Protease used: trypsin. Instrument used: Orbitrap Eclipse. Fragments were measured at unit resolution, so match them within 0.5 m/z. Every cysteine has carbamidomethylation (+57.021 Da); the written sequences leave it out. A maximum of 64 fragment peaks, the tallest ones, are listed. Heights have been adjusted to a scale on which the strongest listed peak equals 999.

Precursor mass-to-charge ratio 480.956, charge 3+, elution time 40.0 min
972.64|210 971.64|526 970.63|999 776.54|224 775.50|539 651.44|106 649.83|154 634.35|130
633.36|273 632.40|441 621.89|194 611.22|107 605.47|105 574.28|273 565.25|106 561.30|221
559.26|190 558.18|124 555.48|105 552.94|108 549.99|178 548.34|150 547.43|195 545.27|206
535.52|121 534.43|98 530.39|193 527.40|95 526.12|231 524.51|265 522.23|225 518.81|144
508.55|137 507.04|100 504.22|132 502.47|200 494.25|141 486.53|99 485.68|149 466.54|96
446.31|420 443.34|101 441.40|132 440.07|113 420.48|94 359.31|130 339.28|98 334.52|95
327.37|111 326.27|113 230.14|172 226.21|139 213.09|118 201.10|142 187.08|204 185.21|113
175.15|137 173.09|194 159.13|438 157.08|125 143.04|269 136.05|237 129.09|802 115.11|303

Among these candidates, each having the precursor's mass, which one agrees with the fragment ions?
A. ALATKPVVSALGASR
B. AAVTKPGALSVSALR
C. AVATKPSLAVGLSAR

The answer is B.

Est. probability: 99%
Peak assignments: 115.11 a2, 143.04 b2, 175.15 y1, 359.31 y3, 443.34 a5, 446.31 y4, 527.40 y5-18, 545.27 y5, 549.99 y11^2, 632.40 y6, 649.83 y13^2, 970.63 y10, 971.64 y10 M+1